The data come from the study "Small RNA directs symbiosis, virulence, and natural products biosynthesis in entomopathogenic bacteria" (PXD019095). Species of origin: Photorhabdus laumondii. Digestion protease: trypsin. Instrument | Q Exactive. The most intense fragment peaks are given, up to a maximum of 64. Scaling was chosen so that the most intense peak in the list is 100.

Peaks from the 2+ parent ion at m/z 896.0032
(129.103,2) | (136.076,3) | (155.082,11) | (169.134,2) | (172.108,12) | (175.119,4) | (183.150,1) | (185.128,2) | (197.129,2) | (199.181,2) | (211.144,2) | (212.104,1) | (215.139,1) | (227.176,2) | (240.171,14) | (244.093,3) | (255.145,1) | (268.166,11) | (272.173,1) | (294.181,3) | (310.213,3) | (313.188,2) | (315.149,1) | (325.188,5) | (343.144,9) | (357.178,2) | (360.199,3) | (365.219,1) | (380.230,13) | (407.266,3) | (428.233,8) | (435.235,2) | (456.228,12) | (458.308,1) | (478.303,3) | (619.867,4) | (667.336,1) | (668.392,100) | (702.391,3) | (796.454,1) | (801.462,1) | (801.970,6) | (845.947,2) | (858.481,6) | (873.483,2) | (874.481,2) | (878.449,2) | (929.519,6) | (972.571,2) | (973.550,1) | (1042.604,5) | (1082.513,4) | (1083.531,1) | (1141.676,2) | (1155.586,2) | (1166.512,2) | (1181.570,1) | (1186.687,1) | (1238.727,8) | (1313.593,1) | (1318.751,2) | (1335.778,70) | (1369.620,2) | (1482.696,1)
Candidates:
#1 GMPGIPPVLAGVSVNNLR [99%]
Mods: none
Theoretical neutral mass: 1789.9873 Da
Explained intensity: 74%
From protein: NADH-quinone oxidoreductase (nuoG, A0A6L9JWE0)
Position in protein: 887-904
Taxon: Photorhabdus laumondii
Annotated peaks:
175.119 y1
702.391 y6
801.462 y7
858.481 y8
929.519 y9
1042.604 y10
1141.676 y11
1238.727 y12
619.867 y12^2
1335.778 y13
668.392 y13^2
801.970 y16^2
343.144 b4
456.228 b5
1318.751 y13-17
315.149 a4
428.233 a5
155.082 PG internal
169.134 PV-28 internal
183.150 IP-28 internal
185.128 LA internal
197.129 PV internal
211.144 IP internal
268.166 PGI internal
294.181 PPV internal
310.213 PVL internal
365.219 PGIP internal
407.266 IPPV internal
478.303 PPVLA internal